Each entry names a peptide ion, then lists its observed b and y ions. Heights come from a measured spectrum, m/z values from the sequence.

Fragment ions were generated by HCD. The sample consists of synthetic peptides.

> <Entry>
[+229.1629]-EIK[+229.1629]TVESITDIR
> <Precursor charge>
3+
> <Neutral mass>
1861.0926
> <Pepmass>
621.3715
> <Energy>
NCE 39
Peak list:
175.119	16 y1
288.203	100 y2
359.213	7 b1
415.281	3 b3++
465.805	5 b4++
472.297	2 b2
515.339	5 b5++
579.860	11 b6++
623.376	12 b7++
679.918	3 b8++
704.394	2 y6
730.442	2 b9++
752.451	2 y11++
787.956	21 b10++
833.436	1 y7

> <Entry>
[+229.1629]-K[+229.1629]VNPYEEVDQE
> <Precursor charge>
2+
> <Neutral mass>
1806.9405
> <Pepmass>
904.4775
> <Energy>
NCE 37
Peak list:
148.060	2 y1
276.119	4 y2
391.146	3 y3
530.831	45 b5++
587.428	40 b1
595.353	100 b6++
659.874	88 b7++
686.497	15 b2
709.408	7 b8++
766.922	30 b9++
800.539	46 b3
830.951	2 b10++
897.592	3 b4
1060.656	6 b5
1189.698	10 b6
1318.741	8 b7
1532.836	1 b9

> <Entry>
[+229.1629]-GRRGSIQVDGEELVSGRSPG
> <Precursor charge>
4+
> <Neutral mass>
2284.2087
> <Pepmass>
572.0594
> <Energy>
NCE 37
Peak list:
173.092	10 y2
260.124	4 y3
280.643	2 y6++
328.868	4 b7+++
330.177	2 y7++
361.891	2 b8+++
400.233	25 b9+++
416.225	1 y4
419.240	4 b10+++
462.255	12 b11+++
473.247	22 y5
492.799	4 b7++
505.269	21 b12+++
542.333	2 b8++
542.964	2 b13+++
560.279	100 y6
599.846	52 b9++
628.357	10 b10++
659.347	41 y7
692.878	35 b11++
757.400	83 b12++
772.431	8 y8
813.942	16 b13++

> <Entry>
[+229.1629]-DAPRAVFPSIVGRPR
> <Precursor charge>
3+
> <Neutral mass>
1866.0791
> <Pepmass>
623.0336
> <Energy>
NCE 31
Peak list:
175.119	58 y1
272.172	43 y2
335.198	36 b4++
345.197	77 b1
370.716	12 b5++
416.234	16 b2
420.250	22 b6++
441.269	35 y8++
485.294	20 y4
493.785	49 b7++
514.804	13 y9++
542.311	12 b8++
584.363	25 y5
585.827	26 b9++
599.856	9 y11++
642.369	35 b10++
677.907	9 y12++
691.903	20 b11++
697.447	11 y6
720.414	8 b12++
726.433	12 y13++
761.952	100 y14++
798.465	26 b13++
846.991	26 b14++
881.532	30 y8

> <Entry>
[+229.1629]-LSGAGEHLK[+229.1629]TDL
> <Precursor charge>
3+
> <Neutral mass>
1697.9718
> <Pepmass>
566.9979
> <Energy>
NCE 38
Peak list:
132.102	3 y1
343.254	8 b1
430.286	2 b2
441.238	69 b7++
478.292	17 y6++
487.308	9 b3
497.780	11 b8++
558.345	14 b4
615.366	27 b5
678.870	5 y11++
705.434	51 y4
744.409	100 b6
818.518	37 y5
881.468	8 b7
955.577	6 y6

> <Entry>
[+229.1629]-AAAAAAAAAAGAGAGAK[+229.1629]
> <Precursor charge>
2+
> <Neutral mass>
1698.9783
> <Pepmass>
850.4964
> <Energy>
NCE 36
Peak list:
301.207	27 b1
372.244	28 b2
376.276	100 y1
443.282	41 b3
447.313	9 y2
504.334	24 y3
514.319	45 b4
575.371	15 y4
585.356	53 b5
632.393	23 y5
656.393	41 b6
703.430	8 y6
727.430	40 b7
760.451	28 y7
798.467	35 b8
831.489	23 y8
869.504	12 b9
902.526	18 y9
940.541	14 b10
973.563	18 y10
1044.600	20 y11
1115.637	16 y12
1186.674	9 y13

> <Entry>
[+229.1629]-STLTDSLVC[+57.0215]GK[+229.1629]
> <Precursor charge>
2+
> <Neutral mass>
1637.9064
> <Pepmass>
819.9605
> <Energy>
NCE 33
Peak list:
317.202	32 b1
376.276	20 y1
418.250	36 b2
433.297	35 y2
531.334	36 b3
593.328	78 y3
632.382	20 b4
692.396	39 y4
747.409	100 b5
805.480	19 y5
834.441	28 b6
892.512	74 y6
947.525	29 b7
1007.539	19 y7
1046.593	30 b8
1108.587	29 y8
1206.624	9 b9
1221.671	12 y9
1263.645	3 b10
1322.719	12 y10

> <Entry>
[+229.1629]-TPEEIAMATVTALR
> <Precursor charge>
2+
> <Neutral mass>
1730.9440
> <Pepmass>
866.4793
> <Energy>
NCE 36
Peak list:
175.119	27 y1
288.203	4 y2
331.218	100 b1
359.240	4 y3
460.288	4 y4
557.313	9 b3
559.356	3 y5
660.404	6 y6
686.356	20 b4
701.374	2 y13++
731.441	9 y7
799.440	11 b5
862.482	11 y8
870.477	18 b6
933.519	19 y9
1001.518	7 b7
1046.603	14 y10
1072.555	6 b8
1173.602	3 b9
1175.645	9 y11
1272.671	2 b10
1304.688	4 y12
1401.741	53 y13
1557.840	2 b13

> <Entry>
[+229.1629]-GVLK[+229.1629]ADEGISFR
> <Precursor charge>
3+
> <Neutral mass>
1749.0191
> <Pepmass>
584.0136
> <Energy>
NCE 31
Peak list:
175.119	30 y1
386.260	5 b2
409.219	3 y3
428.805	7 b4++
464.323	5 b5++
499.344	3 b3
521.837	100 b6++
579.325	20 y5
586.358	29 b7++
614.869	22 b8++
626.348	4 y9++
671.411	24 b9++
682.890	7 y10++
708.367	42 y6
714.927	33 b10++
732.425	4 y11++
788.461	22 b11++

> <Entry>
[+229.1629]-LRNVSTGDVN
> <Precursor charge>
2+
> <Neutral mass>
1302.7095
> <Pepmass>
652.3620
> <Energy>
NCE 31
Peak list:
133.061	6 y1
232.129	2 y2
400.253	1 b5++
450.777	1 b6++
479.288	1 b7++
536.801	100 b8++
586.335	19 b9++
1072.595	9 b8
1171.663	2 b9

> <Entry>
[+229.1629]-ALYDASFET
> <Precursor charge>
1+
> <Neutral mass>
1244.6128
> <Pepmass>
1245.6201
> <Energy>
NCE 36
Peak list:
301.207	81 b1
414.291	58 b2
577.355	19 b3
692.382	100 b4
763.419	20 b5
850.451	15 b6
997.519	3 b7
1126.562	2 b8

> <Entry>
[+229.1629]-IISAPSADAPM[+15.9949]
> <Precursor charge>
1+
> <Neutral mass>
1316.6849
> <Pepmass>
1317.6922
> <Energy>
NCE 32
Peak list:
166.053	2 y1
263.106	30 y2
334.143	4 y3
343.254	41 b1
456.338	46 b2
543.370	72 b3
614.407	100 b4
704.292	13 y7
711.460	4 b5
775.329	2 y8
798.492	16 b6
869.529	14 b7
984.556	100 b8
1055.593	46 b9
1152.646	3 b10

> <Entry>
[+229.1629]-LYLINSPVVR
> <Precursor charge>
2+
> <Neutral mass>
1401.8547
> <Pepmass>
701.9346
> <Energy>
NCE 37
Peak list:
175.119	89 y1
274.187	8 y2
343.254	100 b1
373.256	2 y3
470.309	21 y4
506.318	73 b2
557.341	18 y5
619.402	77 b3
671.383	29 y6
732.486	58 b4
784.468	38 y7
846.529	41 b5
897.552	47 y8
933.561	50 b6
1030.613	4 b7
1060.615	95 y9
1129.682	22 b8
1228.750	18 b9

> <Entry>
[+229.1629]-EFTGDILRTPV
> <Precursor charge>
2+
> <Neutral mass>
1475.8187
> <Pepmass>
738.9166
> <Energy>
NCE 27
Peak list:
581.327	50 b8++
631.851	50 b9++
698.456	100 y6
779.377	100 b5